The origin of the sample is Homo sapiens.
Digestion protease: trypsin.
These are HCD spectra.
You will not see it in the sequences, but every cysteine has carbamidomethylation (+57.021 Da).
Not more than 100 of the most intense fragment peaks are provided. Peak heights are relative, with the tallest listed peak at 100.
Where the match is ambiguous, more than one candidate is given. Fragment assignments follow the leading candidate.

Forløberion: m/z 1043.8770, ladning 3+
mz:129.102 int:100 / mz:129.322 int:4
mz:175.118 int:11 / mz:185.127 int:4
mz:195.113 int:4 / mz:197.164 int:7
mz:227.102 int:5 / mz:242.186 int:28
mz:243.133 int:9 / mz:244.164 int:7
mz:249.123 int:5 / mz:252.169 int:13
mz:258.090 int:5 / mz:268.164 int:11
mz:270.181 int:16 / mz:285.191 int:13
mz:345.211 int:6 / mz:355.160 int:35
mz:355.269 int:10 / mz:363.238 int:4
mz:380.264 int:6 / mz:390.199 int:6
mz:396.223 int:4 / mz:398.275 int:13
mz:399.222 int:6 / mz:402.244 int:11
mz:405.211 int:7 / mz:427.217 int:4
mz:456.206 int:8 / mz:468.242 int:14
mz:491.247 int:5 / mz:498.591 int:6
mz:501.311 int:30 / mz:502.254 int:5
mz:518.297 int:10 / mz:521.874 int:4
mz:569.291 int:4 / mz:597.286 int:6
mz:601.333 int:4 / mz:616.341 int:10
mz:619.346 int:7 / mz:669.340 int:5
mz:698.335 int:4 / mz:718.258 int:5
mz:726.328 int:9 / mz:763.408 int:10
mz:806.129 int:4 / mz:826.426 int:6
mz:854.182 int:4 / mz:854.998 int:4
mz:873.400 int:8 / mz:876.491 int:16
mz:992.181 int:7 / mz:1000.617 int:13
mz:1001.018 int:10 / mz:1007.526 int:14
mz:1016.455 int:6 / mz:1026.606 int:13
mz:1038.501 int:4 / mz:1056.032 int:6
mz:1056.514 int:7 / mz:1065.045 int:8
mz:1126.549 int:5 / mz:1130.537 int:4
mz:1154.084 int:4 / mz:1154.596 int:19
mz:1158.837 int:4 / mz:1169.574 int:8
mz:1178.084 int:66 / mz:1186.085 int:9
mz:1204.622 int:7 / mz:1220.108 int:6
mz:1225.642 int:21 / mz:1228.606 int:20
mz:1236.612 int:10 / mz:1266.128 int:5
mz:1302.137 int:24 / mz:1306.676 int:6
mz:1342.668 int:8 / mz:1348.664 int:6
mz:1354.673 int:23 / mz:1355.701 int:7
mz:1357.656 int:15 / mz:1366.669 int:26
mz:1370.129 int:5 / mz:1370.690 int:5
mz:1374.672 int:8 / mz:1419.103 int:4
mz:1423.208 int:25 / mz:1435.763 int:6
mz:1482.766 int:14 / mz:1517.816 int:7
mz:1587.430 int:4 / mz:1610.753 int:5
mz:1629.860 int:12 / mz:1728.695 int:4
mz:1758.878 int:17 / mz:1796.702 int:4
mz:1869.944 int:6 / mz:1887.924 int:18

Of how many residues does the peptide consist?
The peptide is 25 residues long.

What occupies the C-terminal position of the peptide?
K, that is, lysine.

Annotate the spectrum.
- 244.164: y2 +PK
- 345.211: y3 +T
- 501.311: y4 +R
- 616.341: y5 +D
- 763.408: y6 +F
- 876.491: y7 +L
- 1007.526: y8 +M
- 1154.596: y9 +F
- 1225.642: y10 +A
- 1354.673: y11 +E
- 1482.766: y12 +K
- 1629.860: y13 +F
- 1758.878: y14 +E
- 1887.924: y15 +E
- 1001.018: y16²⁺ +I
- 1065.045: y17²⁺ +Q
- 1178.084: y19²⁺ +PE
- 1228.606: y20²⁺ +T
- 1302.137: y21²⁺ +F
- 1366.669: y22²⁺ +E
- 1423.208: y23²⁺ +I
- 285.191: b2 +[+43.0058]-IK
- 398.275: b3 +I
- 569.291: y9-NH3²⁺
- 1056.032: y17-H2O²⁺
- 1056.514: y17-NH3²⁺
- 1169.574: y19-NH3²⁺
- 1220.108: y20-NH3²⁺
- 1357.656: y22-H2O²⁺
- 268.164: b2-NH3
- 380.264: b3-H2O
- 129.102: a1
- 227.102: PE internal
- 242.186: KI internal
- 243.133: IE internal
- 249.123: FT internal
- 355.160: PEQ internal
- 390.199: IEF internal
- 405.211: EFK internal
- 456.206: TPEQ internal
- 468.242: PEQI internal
- 491.247: IEFT internal
- 518.297: KIEF internal
- 597.286: PEQIE internal
- 726.328: PEQIEE internal

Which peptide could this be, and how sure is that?
[+43.0058]-IKIEFTPEQIEEFKEAFMLFDRTPK
ID confidence: 98%
Could also be: none